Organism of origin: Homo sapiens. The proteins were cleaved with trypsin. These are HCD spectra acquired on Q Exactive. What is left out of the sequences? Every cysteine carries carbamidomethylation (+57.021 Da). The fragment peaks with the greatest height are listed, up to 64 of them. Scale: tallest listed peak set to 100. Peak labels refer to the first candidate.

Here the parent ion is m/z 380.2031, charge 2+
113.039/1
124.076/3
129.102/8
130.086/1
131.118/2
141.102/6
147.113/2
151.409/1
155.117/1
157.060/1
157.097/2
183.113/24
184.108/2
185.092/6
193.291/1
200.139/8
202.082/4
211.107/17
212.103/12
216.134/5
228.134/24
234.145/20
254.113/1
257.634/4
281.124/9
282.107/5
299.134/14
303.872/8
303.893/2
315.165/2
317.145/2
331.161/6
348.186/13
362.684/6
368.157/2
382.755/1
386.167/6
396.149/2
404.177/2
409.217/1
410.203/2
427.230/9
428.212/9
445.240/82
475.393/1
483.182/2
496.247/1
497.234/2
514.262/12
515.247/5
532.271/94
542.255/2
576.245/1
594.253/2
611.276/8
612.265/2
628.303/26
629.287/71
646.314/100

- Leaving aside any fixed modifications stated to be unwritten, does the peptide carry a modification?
  No reportable modification.

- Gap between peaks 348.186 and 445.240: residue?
  A gap of 97.054 fits proline (P), residue mass 97.053.

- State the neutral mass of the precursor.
  With 1.00728 as the proton mass, (m/z − 1.00728) × 2 = 758.392 Da.

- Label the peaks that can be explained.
  147.113 y1 +K, 234.145 y2 +S, 348.186 y3 +N, 445.240 y4 +P, 532.271 y5 +S, 646.314 y6 +N, 228.134 b2 +IN, 315.165 b3 +S, 129.102 y1-H2O, 130.086 y1-NH3, 216.134 y2-H2O, 331.161 y3-NH3, 427.230 y4-H2O, 428.212 y4-NH3, 514.262 y5-H2O, 515.247 y5-NH3, 257.634 y5-H2O++, 628.303 y6-H2O, 629.287 y6-NH3, 211.107 b2-NH3, 200.139 a2, 157.097 internal SP-CO, 184.108 internal PN-CO, 185.092 internal SP, 202.082 internal NS, 212.103 internal PN, 281.124 internal NSP-H2O, 299.134 internal NSP, 386.167 internal SPNS

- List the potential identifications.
  INSPNSK (confidence 99%)

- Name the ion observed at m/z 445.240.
  m/z 445.240 is labelled y4, which refers to the last 4 residues (PNSK), charge 1+.

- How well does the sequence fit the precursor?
  Theory gives m/z 380.2034; the error is then -0.8 ppm.